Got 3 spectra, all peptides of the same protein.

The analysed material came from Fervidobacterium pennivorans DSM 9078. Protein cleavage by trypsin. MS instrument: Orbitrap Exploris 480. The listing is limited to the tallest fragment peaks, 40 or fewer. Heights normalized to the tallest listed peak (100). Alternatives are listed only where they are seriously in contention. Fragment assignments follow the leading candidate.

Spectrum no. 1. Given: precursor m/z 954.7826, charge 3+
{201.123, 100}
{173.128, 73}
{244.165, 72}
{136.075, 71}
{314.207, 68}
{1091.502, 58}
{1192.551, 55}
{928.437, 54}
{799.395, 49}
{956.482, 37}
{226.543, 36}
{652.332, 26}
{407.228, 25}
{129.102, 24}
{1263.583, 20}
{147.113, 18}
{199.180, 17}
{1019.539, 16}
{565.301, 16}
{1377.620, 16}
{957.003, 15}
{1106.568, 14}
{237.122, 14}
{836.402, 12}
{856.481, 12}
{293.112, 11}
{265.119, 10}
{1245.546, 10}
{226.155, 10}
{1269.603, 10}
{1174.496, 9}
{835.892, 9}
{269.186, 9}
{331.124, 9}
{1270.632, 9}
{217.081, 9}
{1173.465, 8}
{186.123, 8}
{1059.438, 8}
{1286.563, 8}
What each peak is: 147.113: y(1); 244.165: y(2); 407.228: y(3); 565.301: y(5); 652.332: y(6); 799.395: y(7); 928.437: y(8); 1091.502: y(9); 1192.551: y(10); 1263.583: y(11); 1377.620: y(12); 201.123: b(2); 314.207: b(3); 856.481: b(8); 1019.539: b(9); 1106.568: b(10); 835.892: b(15)^2+; 129.102: y(1)-H2O; 226.155: y(2)-H2O; 1059.438: y(18)-H2O^2+; 173.128: a(2); 186.123: internal GK; 217.081: internal SE; 237.122: internal TY-CO; 265.119: internal TY; 293.112: internal EY; 331.124: internal SEN; 136.075: immonium Y
Potential peptides: {"SLIIDGKEYSYSENATYEFSGTYPK": "99%"}

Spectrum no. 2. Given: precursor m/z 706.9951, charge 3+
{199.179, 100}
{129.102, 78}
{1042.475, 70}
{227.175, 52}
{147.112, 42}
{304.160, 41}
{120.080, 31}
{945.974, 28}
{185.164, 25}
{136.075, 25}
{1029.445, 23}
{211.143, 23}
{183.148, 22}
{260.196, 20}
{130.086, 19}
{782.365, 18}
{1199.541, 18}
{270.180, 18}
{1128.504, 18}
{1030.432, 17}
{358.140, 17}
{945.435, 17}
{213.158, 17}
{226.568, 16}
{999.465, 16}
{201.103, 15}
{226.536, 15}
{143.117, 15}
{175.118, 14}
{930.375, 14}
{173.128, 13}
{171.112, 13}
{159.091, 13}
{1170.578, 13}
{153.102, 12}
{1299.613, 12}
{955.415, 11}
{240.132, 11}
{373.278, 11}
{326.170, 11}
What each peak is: 175.118: y(1); 304.160: y(2); 782.365: y(6); 945.435: y(7); 1042.475: y(8); 1170.578: y(9); 1299.613: y(10); 211.143: b(2); 183.148: a(2); 358.140: internal PME; 136.075: immonium Y; 159.091: immonium W
Potential peptides: {"LPMEYWEKPYSLYDER": "90%"}

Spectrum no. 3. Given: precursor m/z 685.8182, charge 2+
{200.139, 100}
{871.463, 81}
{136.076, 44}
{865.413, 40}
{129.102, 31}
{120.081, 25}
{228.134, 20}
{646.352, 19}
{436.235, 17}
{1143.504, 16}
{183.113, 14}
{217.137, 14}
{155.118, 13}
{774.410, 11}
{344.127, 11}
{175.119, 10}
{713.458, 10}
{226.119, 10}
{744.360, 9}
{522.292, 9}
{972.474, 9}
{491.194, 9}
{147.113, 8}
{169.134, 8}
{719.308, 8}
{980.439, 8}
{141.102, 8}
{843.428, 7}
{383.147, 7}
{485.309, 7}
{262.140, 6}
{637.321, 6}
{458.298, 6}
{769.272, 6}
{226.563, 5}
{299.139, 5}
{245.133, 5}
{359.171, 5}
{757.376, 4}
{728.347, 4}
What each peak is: 147.113: y(1); 262.140: y(2); 522.292: y(4); 637.321: y(5); 865.413: y(7); 980.439: y(8); 1143.504: y(9); 228.134: b(2); 129.102: y(1)-H2O; 200.139: a(2); 344.127: internal DPM; 491.194: internal PMDF; 719.308: internal PMDFID; 120.081: immonium F; 136.076: immonium Y
Potential peptides: {"NIYDPMDFIDK": "99%"}

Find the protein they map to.
Metalloendopeptidase-like membrane protein (Ferpe_0361, H9UAF8).

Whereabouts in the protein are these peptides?
NIYDPMDFIDK (179-189), SLIIDGKEYSYSENATYEFSGTYPK (203-227), LPMEYWEKPYSLYDER (263-278).

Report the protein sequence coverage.
Of 337 residues, they cover 52 (15%).